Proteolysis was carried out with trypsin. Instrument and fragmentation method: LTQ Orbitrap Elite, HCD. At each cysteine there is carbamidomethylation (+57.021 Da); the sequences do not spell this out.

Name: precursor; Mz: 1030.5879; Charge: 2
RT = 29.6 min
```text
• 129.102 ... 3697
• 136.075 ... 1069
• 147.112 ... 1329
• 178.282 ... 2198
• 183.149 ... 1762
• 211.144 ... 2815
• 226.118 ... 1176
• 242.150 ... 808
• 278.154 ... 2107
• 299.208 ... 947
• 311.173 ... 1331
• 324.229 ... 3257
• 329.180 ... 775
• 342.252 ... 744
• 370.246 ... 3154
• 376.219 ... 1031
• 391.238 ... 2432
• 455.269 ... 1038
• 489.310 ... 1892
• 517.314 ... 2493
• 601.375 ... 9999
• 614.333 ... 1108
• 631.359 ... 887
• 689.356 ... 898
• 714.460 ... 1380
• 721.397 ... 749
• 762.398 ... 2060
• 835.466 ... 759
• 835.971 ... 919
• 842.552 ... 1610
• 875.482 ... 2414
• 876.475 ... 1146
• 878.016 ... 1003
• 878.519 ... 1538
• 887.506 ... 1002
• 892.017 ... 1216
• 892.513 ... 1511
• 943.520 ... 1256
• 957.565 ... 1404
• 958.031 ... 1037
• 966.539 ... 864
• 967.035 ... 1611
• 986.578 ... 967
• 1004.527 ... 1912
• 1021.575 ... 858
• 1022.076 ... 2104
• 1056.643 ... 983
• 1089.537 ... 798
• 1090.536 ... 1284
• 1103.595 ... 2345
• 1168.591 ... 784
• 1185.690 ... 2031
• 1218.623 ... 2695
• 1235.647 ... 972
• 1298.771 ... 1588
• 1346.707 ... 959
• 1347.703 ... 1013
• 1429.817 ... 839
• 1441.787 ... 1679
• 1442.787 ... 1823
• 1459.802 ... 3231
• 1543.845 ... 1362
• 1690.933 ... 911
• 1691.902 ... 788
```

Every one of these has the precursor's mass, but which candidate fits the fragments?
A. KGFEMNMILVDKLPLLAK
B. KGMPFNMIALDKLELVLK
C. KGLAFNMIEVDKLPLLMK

KGLAFNMIEVDKLPLLMK, listed as C.

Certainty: 99%
Fragment matches:
147.11 y1
278.15 y2
391.24 y3
601.38 y5
714.46 y6
842.55 y7
1056.64 y9
1185.69 y10
1298.77 y11
1429.82 y12
1543.85 y13
1690.93 y14
966.54 y17++
299.21 b3
370.25 b4
517.31 b5
631.36 b6
762.40 b7
875.48 b8
1004.53 b9
1103.60 b10
1218.62 b11
1346.71 b12
1459.80 b13
835.47 b15++
892.02 b16++
129.10 y1-H2O
958.03 y17-NH3++
614.33 b6-NH3
1441.79 b13-H2O
1442.79 b13-NH3
721.40 b13-H2O++
342.25 a4
1021.58 precursor-H2O++
1022.08 precursor-NH3++
183.15 internal-LP-CO
211.14 internal-LP
242.15 internal-GLA
324.23 internal-LPL
455.27 internal-PLLM
835.97 b15++ isotope
892.51 b16++ isotope
967.04 y17++ isotope
1347.70 b12 isotope